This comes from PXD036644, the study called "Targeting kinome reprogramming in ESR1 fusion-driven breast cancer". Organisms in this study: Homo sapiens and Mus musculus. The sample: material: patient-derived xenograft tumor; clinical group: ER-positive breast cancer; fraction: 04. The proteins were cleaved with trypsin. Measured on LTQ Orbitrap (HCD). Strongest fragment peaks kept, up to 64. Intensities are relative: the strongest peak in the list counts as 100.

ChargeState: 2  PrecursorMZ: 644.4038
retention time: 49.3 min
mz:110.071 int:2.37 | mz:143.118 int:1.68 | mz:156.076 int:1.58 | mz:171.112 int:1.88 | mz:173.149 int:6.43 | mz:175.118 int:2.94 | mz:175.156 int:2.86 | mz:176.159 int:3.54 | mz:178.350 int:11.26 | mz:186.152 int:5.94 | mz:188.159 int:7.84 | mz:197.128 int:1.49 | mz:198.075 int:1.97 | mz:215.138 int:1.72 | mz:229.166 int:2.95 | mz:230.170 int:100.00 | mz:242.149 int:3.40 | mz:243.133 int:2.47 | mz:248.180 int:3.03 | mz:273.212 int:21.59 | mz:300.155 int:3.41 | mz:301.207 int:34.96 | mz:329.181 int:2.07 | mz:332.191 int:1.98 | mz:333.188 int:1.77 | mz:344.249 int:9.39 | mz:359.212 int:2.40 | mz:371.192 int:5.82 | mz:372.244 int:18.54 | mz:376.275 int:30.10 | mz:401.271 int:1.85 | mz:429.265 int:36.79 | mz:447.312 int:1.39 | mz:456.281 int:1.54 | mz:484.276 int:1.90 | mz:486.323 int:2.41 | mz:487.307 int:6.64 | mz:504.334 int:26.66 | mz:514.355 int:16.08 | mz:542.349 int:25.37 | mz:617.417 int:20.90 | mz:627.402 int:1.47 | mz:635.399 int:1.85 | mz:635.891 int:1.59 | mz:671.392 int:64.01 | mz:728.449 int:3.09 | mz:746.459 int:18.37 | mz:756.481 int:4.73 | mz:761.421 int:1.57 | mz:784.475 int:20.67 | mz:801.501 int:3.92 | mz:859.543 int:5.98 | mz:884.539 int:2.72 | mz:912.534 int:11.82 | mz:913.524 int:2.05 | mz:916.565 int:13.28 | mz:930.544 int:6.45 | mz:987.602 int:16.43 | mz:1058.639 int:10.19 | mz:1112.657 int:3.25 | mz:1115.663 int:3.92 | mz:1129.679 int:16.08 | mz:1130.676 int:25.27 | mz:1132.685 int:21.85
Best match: (tmt)-AAGIEIQK(tmt)
Match confidence: near certain, 99%
Calculated mass: 1286.7964 Da | Precursor mass error: -2.6 ppm | Intensity explained: 77% | Bonds covered: 7 of 7 | Observed mass: 1286.793 Da | Order not fixed by the main ion series: none
Fragment matches: 376.275 y1 +K(tmt), 504.334 y2 +Q, 617.417 y3 +I, 746.459 y4 +E, 859.543 y5 +I, 916.565 y6 +G, 987.602 y7 +A, 301.207 b1 +(tmt)-A, 372.244 b2 +A, 429.265 b3 +G, 542.349 b4 +I, 671.392 b5 +E, 784.475 b6 +I, 912.534 b7 +Q, 486.323 y2-H2O, 487.307 y2-NH3, 728.449 y4-H2O, 273.212 a1, 344.249 a2, 401.271 a3, 514.355 a4, 756.481 a6, 884.539 a7, 635.399 prec-H2O++, 635.891 prec-NH3++, 143.118 GI-CO internal, 171.112 GI internal, 215.138 IE-CO internal, 242.149 IQ internal, 243.133 IE internal, 300.155 GIE internal, 371.192 EIQ internal, 484.276 IEIQ internal, 230.170 whole tag